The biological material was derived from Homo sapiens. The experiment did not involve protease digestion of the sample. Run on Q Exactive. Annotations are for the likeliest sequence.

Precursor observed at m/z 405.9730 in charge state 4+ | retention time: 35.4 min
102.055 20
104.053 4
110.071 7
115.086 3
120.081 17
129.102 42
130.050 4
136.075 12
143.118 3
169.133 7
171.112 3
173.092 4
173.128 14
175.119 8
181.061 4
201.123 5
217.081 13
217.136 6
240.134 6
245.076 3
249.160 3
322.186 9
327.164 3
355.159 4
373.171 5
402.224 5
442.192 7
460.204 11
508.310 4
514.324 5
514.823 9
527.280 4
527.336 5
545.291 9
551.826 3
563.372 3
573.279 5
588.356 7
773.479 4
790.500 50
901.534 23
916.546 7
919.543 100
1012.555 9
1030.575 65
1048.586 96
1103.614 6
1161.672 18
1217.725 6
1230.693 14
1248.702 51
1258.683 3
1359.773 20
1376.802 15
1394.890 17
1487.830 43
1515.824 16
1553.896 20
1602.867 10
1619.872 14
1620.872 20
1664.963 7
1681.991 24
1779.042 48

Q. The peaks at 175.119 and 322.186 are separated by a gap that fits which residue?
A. Delta = 147.067; match: phenylalanine (F) (residue mass 147.068).

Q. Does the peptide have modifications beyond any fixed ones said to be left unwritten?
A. No, nothing to report.

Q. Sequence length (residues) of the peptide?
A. Length: 13 residues.

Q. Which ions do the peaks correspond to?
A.
- y1 +R, 175.119
- y2 +F, 322.186
- y6, 790.500
- y7 +E, 919.543
- y8 +E, 1048.586
- y9 +L, 1161.672
- y10 +S, 1248.702
- y11 +K, 1376.802
- b2 +DE, 245.076
- b3 +K, 373.171
- b4 +S, 460.204
- b5 +L, 573.279
- y6-NH3, 773.479
- y7-H2O, 901.534
- y8-H2O, 1030.575
- y10-H2O, 1230.693
- y11-NH3, 1359.773
- y12-H2O, 1487.830
- b3-H2O, 355.159
- b4-H2O, 442.192
- a2, 217.081
- a5, 545.291
- p, 1620.872
- internal-SL-CO, 173.128
- internal-SL, 201.123
- imm(E), 102.055
- imm(F), 120.081

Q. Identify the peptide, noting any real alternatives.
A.
1. DEKSLEEARKIFR, 0.99